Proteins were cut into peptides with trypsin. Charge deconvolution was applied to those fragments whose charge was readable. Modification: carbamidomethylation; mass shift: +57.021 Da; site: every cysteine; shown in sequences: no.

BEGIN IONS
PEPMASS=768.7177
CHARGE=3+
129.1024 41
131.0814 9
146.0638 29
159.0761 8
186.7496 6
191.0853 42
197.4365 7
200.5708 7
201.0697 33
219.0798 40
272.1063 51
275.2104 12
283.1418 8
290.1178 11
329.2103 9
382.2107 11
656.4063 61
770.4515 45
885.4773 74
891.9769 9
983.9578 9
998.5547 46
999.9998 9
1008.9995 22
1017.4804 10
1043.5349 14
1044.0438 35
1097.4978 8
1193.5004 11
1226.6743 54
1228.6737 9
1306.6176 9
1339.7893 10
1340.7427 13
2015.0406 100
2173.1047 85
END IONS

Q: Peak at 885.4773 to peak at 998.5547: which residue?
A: The two peaks differ by 113.0774; this matches leucine or isoleucine (L/I), residue mass 113.0841.

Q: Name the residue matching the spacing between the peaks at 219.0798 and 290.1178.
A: The interval measures 71.0380 and matches alanine (A), residue mass 71.0371.

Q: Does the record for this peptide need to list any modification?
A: No, nothing to report.

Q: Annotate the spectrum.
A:
y2 +KK	275.2104
y6	656.4063
y7 +N	770.4515
y8 +D	885.4773
y9 +L	998.5547
y11 +DL	1226.6743
y18	2015.0406
y19^2 +A	1043.5349
y20 +S	2173.1047
b2 +MS	219.0798
b3 +A	290.1178
b11	1193.5004
y1-H2O	129.1024
b2-H2O	201.0697
b3-H2O	272.1063
a2	191.0853
internal-SA-CO	131.0814
internal-SA	159.0761
internal-NPA	283.1418
internal-PANV	382.2107

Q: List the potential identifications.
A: MSASEEDSKIDLLDNPANVKK
Confidence in the match: 0.99

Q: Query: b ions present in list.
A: b2, b3 and b11.

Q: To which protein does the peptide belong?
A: Tyrosine--tRNA ligase (LOC126913064, A0A2H1V1Y3, Spodoptera frugiperda), residues 220 to 240 (not unique: other genes encoding it, 1).